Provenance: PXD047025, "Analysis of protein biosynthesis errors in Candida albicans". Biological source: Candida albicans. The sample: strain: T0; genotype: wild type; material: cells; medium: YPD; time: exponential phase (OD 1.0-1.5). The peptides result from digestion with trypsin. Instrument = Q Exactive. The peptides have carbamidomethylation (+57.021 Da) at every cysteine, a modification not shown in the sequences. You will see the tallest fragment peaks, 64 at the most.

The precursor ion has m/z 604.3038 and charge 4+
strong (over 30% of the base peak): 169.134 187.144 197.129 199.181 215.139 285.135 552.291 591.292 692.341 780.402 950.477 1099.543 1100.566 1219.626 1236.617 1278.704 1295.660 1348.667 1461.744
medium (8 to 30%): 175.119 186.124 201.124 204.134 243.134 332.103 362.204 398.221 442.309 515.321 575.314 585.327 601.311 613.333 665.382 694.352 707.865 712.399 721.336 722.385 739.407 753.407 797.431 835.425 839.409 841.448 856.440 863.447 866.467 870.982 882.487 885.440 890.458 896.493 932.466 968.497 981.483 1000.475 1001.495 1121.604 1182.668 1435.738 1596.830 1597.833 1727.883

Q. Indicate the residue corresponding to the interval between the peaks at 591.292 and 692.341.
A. The spacing of 101.049 matches threonine (T), whose residue mass is 101.048.

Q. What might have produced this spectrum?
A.
1. FHIQNLHTLDELNFTGNCLK	secure, 99%

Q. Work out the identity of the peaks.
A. 285.135 b2 | 332.103 int GNC | 398.221 b3 | 591.292 y5 | 601.311 b10-H2O²⁺ | 692.341 y6 | 753.407 b6 | 839.409 y7 | 890.458 b7 | 932.466 b16-NH3²⁺ | 1000.475 y17-NH3²⁺ | 1219.626 b10 | 1348.667 b11 | 1461.744 b12
Apparently also in the isolation window: FRTFIDTSM[+15.9949]PVVDYFDKQGK/4 at m/z 603.30, with 204.134 y2 | 552.291 b4 | 575.314 y5 | 665.382 b5 | 722.385 y6 | 780.402 b6 | 1099.543 y9 | 1295.660 y11